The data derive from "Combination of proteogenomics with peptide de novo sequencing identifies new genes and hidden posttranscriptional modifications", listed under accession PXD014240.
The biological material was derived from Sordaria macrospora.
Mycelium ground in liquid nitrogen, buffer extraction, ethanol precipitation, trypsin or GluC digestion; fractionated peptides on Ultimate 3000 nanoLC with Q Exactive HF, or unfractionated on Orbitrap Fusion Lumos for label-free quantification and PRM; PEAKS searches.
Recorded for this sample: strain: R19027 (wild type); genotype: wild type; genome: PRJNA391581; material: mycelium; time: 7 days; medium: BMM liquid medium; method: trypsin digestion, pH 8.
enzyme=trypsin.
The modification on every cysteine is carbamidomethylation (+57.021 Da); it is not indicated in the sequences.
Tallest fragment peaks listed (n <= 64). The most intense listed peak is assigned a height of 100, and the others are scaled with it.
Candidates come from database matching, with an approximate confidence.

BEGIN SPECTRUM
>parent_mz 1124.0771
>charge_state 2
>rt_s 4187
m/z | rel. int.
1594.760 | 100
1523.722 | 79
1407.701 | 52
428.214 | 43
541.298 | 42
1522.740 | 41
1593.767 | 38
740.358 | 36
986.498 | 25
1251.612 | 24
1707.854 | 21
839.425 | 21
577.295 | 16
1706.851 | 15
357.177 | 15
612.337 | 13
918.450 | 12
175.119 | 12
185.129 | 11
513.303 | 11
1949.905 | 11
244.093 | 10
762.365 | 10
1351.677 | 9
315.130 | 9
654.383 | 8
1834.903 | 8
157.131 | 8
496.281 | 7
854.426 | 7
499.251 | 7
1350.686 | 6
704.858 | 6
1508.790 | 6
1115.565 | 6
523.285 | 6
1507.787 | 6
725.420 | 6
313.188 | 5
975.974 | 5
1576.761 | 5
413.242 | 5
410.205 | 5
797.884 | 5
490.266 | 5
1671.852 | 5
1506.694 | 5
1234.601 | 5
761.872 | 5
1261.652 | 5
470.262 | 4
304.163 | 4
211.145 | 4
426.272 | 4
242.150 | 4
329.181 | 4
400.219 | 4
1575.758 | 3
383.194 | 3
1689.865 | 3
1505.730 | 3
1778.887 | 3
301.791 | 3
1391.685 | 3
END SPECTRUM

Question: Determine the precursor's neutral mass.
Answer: Computed: 2246.140 Da. Method: (m/z − 1.00728) × 2.

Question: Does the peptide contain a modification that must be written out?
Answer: Yes. Present: deamidation on N9.

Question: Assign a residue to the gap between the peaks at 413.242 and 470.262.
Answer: The residue mass of glycine (G) is 57.021, which matches the gap of 57.020.

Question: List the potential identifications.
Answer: ALIDGAIAN[Deamidated]GVQHFVYSSVER
Match confidence: firm
Alternatives: none in contention

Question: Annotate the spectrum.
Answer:
157.131 a2
175.119 y1
185.129 b2
242.150 internal-GAI
244.093 internal-DGA
304.163 y2
313.188 internal-GAIA
357.177 internal-IDGA
410.205 internal-FVY
413.242 b4
470.262 b5
490.266 y4
513.303 a6
523.285 b6-18
541.298 b6
577.295 y5
654.383 b7
704.858 b14^2
725.420 b8
740.358 y6
761.872 y13^2
839.425 y7
986.498 y8
1115.565 prec-17^2
1234.601 y10-17
1251.612 y10
1261.652 b13
1350.686 y11
1391.685 b14-17
1407.701 y12
1507.787 b15
1508.790 b15 M+1
1522.740 y13
1575.758 y14-18
1576.761 y14-18 M+1
1593.767 y14
1706.851 y15
1707.854 y15 M+1
1834.903 y17

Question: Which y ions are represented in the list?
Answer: y1, y2, y4, y5, y6, y7, y8, y10, y11, y12, y13, y14, y15 and y17.

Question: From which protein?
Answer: NmrA-like domain-containing protein (SMACR_07756, A0A8S8ZQV8), residues 119 to 139.

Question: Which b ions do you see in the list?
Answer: b2, b4, b5, b6, b7, b8, b13, b14 and b15.